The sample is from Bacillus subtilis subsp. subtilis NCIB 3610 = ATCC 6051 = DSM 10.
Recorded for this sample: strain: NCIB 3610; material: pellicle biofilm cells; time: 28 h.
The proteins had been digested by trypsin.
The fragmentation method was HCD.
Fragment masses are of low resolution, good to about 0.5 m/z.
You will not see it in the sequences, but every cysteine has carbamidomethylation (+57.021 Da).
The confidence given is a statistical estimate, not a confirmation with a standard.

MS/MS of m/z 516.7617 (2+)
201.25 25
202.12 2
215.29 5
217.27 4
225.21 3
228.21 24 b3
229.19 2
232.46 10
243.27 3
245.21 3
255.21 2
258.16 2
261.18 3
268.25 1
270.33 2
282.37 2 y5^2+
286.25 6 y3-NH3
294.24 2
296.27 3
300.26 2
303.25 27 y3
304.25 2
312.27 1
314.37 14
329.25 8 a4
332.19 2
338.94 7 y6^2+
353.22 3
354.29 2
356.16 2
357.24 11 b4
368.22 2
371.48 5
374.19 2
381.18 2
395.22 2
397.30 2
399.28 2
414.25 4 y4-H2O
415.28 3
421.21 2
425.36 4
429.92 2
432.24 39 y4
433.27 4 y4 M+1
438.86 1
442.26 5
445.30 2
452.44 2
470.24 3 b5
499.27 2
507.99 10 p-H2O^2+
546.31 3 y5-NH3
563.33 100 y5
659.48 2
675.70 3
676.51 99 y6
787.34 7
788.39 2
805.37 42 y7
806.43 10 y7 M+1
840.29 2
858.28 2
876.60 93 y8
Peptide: GVAELMEAGR
Confidence: 0.99
Mods: none
Molecular formula: C42H73N13O15S
Monoisotopic mass: 1031.5070 Da
Error: +1.8 ppm
Matched intensity: 76%
Protein match: Urease subunit gamma (ureA, P75030)
Residues: 52-61
Taxon: Bacillus subtilis
Precursor neutral mass: 1031.509 Da
Residues the ladder does not order: G1-V2, A8-R10